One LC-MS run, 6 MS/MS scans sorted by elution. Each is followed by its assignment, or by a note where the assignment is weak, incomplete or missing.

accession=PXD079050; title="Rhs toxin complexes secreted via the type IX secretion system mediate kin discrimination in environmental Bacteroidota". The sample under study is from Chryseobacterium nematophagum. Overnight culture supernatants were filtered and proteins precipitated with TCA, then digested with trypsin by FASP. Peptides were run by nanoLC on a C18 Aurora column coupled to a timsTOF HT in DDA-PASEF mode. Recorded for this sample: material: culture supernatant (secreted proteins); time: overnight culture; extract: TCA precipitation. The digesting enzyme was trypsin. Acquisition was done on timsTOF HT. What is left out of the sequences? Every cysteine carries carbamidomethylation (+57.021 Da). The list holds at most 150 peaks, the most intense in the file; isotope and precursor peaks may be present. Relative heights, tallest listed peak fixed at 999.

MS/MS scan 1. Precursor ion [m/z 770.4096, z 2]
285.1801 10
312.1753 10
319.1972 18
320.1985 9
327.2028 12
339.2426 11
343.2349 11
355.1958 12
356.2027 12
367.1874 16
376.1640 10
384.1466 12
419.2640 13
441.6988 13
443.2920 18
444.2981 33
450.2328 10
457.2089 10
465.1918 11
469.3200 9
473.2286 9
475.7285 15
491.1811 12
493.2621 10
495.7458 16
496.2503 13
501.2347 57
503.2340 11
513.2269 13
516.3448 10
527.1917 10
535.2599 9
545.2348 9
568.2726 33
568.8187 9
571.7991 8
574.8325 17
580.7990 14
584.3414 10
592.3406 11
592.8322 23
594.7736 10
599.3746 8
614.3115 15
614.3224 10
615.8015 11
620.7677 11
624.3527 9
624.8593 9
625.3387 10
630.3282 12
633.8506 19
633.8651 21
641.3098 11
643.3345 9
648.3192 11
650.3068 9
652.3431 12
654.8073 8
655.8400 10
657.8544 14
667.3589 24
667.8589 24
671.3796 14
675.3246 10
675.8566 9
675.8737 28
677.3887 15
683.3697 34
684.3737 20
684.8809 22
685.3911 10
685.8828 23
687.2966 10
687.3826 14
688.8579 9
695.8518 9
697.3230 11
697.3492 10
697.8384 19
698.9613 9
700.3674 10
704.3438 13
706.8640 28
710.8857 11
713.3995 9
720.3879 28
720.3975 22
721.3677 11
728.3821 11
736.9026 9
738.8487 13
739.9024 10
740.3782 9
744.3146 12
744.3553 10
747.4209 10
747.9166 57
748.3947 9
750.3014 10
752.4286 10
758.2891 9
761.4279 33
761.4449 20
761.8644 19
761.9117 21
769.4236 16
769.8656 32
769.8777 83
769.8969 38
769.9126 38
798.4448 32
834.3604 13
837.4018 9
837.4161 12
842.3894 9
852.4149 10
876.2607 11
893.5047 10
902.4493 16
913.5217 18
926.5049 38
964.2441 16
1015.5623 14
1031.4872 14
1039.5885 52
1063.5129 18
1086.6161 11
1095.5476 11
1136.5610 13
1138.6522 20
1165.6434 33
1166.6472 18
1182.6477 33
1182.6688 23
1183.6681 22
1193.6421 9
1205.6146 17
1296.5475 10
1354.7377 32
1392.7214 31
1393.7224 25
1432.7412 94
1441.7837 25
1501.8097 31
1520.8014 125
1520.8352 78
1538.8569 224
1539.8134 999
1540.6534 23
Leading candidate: DASQVLQHDKVTAK 90%
Measured neutral mass: 1538.805 Da
What each peak is: {"1539.8134": "prec", "501.2347": "b5", "1039.5885": "y9", "926.5049": "y8", "798.4448": "y7", "633.8651": "y11++", "761.9117": "prec-NH3++", "1138.6522": "y10", "319.1972": "y3", "614.3115": "b6", "677.3887": "y12++", "384.1466": "b4-H2O", "625.3387": "y11-NH3++", "697.3492": "b13++", "624.8593": "y11-H2O++", "320.1985": "y3 isotope"}

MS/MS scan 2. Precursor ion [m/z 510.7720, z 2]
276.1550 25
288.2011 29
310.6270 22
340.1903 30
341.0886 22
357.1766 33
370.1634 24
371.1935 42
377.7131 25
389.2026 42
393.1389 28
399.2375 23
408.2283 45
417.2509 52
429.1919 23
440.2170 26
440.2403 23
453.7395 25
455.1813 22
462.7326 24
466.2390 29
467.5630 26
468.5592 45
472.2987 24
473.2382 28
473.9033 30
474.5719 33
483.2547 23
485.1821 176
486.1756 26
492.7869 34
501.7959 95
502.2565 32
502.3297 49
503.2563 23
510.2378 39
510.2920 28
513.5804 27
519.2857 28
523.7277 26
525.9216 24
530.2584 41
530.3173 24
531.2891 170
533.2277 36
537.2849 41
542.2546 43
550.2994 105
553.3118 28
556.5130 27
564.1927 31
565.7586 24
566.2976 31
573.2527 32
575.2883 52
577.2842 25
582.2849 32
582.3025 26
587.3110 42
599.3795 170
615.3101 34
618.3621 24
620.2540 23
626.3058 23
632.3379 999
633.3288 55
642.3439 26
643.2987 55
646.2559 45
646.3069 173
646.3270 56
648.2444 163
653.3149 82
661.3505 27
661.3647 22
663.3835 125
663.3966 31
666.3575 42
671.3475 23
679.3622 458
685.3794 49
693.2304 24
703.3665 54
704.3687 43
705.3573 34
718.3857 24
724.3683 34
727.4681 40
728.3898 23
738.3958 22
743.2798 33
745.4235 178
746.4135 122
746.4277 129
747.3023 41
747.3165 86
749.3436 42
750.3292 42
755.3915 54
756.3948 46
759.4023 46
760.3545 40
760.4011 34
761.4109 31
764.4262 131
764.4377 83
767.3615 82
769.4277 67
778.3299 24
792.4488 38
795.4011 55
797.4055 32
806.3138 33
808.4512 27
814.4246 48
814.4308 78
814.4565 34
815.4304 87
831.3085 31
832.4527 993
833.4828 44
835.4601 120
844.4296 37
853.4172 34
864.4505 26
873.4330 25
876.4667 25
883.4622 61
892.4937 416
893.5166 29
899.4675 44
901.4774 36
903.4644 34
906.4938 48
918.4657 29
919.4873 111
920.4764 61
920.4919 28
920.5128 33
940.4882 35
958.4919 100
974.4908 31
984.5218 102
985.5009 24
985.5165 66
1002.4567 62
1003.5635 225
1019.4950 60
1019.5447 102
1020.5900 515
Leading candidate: TSSITNEIR 99%
Measured neutral mass: 1019.529 Da
What each peak is: {"632.3379": "y5", "832.4527": "y7", "745.4235": "y6", "531.2891": "y4", "746.4277": "y6 isotope", "919.4873": "y8", "815.4304": "y7-NH3", "417.2509": "y3", "371.1935": "b4-H2O", "389.2026": "b4", "901.4774": "y8-H2O", "615.3101": "y5-NH3", "357.1766": "internal NEI", "502.2565": "prec-NH3++", "288.2011": "y2", "920.4919": "y8 isotope", "399.2375": "y3-H2O", "728.3898": "y6-NH3"}

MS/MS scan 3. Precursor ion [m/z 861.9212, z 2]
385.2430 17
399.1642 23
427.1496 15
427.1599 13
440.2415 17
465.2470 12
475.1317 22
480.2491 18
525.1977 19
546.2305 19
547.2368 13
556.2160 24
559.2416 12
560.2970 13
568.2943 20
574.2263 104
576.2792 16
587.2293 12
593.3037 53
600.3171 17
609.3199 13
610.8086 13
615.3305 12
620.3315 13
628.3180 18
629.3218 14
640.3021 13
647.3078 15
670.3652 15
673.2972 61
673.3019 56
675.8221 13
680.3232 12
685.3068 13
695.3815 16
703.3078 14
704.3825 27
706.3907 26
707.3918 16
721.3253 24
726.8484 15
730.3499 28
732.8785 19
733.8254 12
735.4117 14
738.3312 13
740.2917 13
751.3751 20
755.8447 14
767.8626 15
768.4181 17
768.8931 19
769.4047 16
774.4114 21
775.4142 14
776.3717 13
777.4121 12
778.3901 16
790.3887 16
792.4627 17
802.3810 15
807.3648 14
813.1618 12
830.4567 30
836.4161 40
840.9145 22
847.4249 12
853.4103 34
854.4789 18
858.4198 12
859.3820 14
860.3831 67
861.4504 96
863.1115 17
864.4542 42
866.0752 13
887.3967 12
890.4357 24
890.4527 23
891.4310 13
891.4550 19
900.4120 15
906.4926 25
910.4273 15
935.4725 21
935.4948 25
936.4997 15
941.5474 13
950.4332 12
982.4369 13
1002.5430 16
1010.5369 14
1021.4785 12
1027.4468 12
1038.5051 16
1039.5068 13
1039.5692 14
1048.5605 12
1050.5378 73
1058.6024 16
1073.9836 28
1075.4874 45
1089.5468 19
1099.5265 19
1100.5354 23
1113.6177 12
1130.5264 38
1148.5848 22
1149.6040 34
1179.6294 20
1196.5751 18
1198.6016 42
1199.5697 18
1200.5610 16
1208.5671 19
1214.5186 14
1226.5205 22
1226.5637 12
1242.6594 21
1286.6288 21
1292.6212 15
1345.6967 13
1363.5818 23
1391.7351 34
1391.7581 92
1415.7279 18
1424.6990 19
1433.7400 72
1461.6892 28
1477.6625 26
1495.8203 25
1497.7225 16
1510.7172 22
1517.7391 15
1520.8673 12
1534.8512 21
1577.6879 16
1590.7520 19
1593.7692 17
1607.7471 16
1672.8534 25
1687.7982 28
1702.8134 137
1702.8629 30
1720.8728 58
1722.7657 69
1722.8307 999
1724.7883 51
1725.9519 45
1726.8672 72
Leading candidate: SSDHFVWSAIFQGNK 99%
Measured neutral mass: 1721.828 Da
What each peak is: {"1722.8307": "prec", "574.2263": "b5", "1050.5378": "y9", "1433.7400": "y12", "673.2972": "b6", "593.3037": "y5", "864.4542": "y8", "1130.5264": "b10", "853.4103": "prec-NH3++", "1149.6040": "y10", "706.3907": "y6", "556.2160": "b5-H2O", "399.1642": "a4", "546.2305": "a5", "1415.7279": "y12-H2O", "707.3918": "y6 isotope", "576.2792": "y5-NH3", "859.3820": "b7", "547.2368": "a5 isotope", "427.1599": "b4", "847.4249": "y8-NH3"}

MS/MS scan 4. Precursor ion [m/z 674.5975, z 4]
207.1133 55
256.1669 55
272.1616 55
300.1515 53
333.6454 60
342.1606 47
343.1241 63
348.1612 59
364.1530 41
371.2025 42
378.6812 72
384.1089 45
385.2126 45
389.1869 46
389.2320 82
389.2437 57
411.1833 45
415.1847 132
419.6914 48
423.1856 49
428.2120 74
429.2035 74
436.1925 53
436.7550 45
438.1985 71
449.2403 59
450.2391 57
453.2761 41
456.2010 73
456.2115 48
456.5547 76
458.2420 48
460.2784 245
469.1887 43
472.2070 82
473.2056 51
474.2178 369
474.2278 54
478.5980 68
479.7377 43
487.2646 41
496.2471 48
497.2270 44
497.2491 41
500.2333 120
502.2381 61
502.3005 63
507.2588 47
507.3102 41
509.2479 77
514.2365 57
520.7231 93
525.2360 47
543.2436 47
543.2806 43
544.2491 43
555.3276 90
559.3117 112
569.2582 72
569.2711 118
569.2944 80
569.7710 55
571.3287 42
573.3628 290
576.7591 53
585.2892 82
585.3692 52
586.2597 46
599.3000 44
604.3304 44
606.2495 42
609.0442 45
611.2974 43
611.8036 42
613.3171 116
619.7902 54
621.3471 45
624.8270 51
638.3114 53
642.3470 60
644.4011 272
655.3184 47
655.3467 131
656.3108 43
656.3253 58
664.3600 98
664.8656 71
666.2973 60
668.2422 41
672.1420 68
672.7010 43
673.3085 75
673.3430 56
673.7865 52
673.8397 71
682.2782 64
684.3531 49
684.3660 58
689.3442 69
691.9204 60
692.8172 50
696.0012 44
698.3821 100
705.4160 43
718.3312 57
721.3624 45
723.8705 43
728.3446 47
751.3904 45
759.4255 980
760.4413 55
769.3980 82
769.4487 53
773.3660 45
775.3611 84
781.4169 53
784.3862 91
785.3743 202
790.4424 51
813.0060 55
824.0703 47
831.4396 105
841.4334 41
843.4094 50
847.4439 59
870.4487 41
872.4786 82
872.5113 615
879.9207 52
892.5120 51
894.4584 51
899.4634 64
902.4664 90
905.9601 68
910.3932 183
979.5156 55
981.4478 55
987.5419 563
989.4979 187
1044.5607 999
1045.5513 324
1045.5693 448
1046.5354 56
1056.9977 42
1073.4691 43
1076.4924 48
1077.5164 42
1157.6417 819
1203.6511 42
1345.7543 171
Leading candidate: LIPTASHTDAEINETLSAFEAIHSK 60%; or something unlisted 40%
Measured neutral mass: 2694.361 Da
What each peak is: {"989.4979": "y9", "831.4396": "y7", "902.4664": "y8", "555.3276": "y5", "684.3660": "y6", "543.2806": "y10-NH3++", "723.8705": "y13++", "371.2025": "y3", "1056.9977": "y19++", "1203.6511": "y11"}
Probable co-eluting peptide: STLGDIDALAELK (2+, m/z 673.37): y4 460.2784, b5 474.2178, y5 573.3628, y6 644.4011, y7 759.4255, b8 773.3660, y8 872.5113, y10 1044.5607, y11 1157.6417

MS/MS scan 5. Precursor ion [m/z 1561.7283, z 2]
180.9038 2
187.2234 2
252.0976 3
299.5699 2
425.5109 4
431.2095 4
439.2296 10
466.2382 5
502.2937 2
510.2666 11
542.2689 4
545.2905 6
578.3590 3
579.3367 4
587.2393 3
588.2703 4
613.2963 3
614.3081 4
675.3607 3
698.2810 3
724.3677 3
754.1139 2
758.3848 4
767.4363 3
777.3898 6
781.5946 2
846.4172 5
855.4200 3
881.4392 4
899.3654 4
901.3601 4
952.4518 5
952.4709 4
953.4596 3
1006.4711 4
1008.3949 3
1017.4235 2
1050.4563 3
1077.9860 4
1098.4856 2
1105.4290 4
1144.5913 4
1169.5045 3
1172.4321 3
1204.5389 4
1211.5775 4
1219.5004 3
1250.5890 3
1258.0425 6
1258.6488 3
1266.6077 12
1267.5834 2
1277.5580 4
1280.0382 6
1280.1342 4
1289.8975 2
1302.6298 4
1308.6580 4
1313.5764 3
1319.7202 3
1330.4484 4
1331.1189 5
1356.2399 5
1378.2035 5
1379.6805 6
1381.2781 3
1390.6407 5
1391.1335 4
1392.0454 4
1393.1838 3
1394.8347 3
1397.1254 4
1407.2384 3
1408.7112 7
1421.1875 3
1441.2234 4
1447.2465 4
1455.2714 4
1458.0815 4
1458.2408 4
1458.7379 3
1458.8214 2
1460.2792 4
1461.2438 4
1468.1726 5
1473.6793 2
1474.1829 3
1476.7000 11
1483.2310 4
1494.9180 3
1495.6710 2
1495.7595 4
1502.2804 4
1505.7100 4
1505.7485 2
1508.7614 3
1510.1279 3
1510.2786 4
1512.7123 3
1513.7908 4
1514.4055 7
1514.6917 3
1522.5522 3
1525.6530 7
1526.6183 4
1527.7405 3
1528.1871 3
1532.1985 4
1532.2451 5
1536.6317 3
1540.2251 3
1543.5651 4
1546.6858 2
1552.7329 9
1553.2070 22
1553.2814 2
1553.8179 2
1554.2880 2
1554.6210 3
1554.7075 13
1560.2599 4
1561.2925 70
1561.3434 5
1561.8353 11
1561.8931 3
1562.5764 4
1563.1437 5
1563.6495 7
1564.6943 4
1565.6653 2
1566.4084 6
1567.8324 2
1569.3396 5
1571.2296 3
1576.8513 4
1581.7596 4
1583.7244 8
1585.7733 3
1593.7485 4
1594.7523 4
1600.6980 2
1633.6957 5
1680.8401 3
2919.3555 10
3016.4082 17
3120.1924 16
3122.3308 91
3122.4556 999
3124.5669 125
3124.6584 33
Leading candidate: NGPLTFFNDGTNYTNSISLNGGNDVATYR 60%; or something unlisted 40%
Measured neutral mass: 3121.442 Da
What each peak is: {"3122.4556": "prec", "1553.2070": "prec-NH3++", "1266.6077": "y12", "510.2666": "y4", "439.2296": "y3", "1552.7329": "prec-H2O++", "1525.6530": "b14-NH3", "777.3898": "b7", "1379.6805": "y13", "466.2382": "b5-NH3", "952.4518": "y9", "1006.4711": "b9", "613.2963": "b6-NH3", "953.4596": "y9 isotope", "724.3677": "y6", "252.0976": "b3-NH3", "1495.6710": "y28-H2O++"}

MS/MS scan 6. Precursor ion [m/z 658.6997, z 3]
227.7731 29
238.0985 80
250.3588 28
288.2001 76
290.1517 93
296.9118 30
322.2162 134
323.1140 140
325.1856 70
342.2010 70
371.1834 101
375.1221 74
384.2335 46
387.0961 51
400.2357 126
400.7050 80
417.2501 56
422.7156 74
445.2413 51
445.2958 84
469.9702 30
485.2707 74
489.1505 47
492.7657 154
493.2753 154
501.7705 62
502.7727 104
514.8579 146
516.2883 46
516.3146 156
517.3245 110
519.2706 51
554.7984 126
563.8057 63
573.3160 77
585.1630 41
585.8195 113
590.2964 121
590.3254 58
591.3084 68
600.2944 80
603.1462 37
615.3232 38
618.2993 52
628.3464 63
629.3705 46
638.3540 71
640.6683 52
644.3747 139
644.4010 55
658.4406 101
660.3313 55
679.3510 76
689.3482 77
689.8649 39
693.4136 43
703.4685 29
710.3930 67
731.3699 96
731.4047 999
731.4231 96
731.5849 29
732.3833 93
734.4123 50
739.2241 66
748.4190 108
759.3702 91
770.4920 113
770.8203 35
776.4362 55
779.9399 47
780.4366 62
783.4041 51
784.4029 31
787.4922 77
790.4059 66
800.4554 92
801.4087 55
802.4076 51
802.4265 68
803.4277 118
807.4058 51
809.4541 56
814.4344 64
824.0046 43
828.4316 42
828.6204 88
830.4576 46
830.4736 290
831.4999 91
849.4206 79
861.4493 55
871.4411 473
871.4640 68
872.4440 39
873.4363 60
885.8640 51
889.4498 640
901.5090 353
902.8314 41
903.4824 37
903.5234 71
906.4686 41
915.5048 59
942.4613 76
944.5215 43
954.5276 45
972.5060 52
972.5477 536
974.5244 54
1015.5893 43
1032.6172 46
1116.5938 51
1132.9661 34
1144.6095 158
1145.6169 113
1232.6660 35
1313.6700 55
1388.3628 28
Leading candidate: GFRGEALASIAAVSQVELR 99%
Measured neutral mass: 1973.077 Da
What each peak is: {"731.4047": "y6", "889.4498": "b9", "972.5477": "y9", "871.4411": "b9-H2O", "901.5090": "y8", "830.4736": "y7", "1144.6095": "b12", "516.3146": "y4", "492.7657": "b10-H2O++", "644.3747": "y5", "1145.6169": "b12 isotope", "600.2944": "b6-H2O", "288.2001": "y2", "342.2010": "internal VEL", "802.4265": "b8", "563.8057": "b12-H2O++", "501.7705": "b10++", "417.2501": "y3", "1313.6700": "b14-NH3", "618.2993": "b6", "954.5276": "y9-H2O", "872.4440": "b9-H2O isotope"}